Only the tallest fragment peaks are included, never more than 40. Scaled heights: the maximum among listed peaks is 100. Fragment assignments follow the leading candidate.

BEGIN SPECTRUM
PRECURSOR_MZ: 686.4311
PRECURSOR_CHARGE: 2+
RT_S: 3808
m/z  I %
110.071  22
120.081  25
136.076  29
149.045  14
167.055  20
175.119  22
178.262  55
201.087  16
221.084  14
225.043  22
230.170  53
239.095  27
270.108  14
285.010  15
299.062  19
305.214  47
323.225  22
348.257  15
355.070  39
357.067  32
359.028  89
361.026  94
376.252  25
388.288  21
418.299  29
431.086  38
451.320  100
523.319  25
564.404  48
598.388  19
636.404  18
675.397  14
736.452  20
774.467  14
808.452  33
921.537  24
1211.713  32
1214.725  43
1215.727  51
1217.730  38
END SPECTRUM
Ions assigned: 451.320 is y1 | 564.404 is y2 | 736.452 is y4 | 376.252 is b1 | 523.319 is b2 | 636.404 is b3 | 808.452 is b5 | 921.537 is b6 | 348.257 is a1 | 120.081 is imm. F | 305.214 is tag ion
Peptide: (tmtpro)-AFIGDIK(tmtpro)
Estimated confidence: 0.98
Other candidates: n/a
Calculated mass: 1370.8419 Da
Precursor mass error: +4.2 ppm
From protein: Inter-alpha-trypsin inhibitor heavy chain H1 (Itih1, Q61702)
Protein positions: 105-111
Protein's organism: Mus musculus
Neutral mass: 1370.848 Da

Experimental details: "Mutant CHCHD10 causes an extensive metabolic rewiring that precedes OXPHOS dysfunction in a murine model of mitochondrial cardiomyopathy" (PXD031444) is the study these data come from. The sample was prepared from Mus musculus. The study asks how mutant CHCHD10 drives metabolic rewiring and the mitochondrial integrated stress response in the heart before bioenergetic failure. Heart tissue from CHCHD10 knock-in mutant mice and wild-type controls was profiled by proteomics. Digestion of the proteins employed trypsin. The spectra come from Orbitrap Fusion Lumos, and fragmentation was by HCD.